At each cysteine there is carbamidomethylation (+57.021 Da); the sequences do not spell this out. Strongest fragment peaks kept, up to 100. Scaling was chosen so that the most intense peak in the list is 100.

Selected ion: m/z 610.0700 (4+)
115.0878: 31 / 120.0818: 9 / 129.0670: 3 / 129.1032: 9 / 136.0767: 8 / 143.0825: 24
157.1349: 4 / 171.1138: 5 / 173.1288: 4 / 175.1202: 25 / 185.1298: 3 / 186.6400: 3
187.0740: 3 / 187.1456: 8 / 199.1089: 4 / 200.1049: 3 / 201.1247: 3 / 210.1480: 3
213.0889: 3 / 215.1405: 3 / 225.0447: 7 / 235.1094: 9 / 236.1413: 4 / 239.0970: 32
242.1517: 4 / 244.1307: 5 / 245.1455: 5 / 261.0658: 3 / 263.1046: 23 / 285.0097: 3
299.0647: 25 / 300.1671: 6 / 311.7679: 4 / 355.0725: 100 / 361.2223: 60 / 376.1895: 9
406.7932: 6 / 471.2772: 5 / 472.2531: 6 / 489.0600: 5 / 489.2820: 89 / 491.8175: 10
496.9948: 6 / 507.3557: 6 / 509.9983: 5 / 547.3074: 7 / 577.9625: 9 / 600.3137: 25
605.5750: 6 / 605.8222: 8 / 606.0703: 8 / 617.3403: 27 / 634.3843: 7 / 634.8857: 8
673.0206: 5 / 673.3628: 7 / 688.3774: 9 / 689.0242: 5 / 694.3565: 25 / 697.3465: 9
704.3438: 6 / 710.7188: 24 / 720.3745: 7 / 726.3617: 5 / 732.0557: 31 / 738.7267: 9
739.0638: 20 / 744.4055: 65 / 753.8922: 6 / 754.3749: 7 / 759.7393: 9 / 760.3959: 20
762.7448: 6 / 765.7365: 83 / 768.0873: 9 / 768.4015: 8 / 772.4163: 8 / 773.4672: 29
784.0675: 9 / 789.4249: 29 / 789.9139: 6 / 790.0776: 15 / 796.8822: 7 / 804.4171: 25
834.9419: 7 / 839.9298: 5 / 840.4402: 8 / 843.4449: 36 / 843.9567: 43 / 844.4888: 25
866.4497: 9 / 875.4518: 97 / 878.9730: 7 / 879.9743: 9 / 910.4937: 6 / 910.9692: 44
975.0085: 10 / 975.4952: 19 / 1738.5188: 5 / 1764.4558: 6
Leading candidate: AATLMM(ox)LGRFREALGDAQQSVR
ID confidence: 0.80
Other possibilities: AATLM(ox)MLGRFREALGDAQQSVR, probability 0.20
The site of the modification is ambiguous.
From protein: DnaJ homolog subfamily C member 7 (DNAJC7, Q99615)
Location: 69-90
Protein's organism: Homo sapiens
What each peak is (top candidate): 175.1202 y1 | 361.2223 y3 | 489.2820 y4 | 245.1455 y4²⁺ | 617.3403 y5 | 688.3774 y6 | 694.3565 y18³⁺ | 732.0557 y19³⁺ | 765.7365 y20³⁺ | 143.0825 b2 | 244.1307 b3 | 789.4249 b14²⁺ | 875.4518 b16²⁺ | 910.9692 b17²⁺ | 975.0085 b18²⁺ | 471.2772 y4-H2O | 472.2531 y4-NH3 | 236.1413 y4-H2O²⁺ | 600.3137 y5-NH3 | 300.1671 y5-H2O²⁺ | 866.4497 b16-H2O²⁺ | 115.0878 a2 | 605.5750 precursor-H2O⁴⁺ | 605.8222 precursor-NH3⁴⁺ | 157.1349 internal AL-CO | 171.1138 internal LG | 185.1298 internal AL | 187.0740 internal DA | 187.1456 internal TL-CO | 200.1049 internal AQ | 215.1405 internal TL | 242.1517 internal ALG | 120.0818 imm(F) | 606.0703 precursor-NH3⁴⁺ M+1

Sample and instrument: The sample material stems from Homo sapiens. Cleaved with trypsin. Peptides were fragmented with HCD.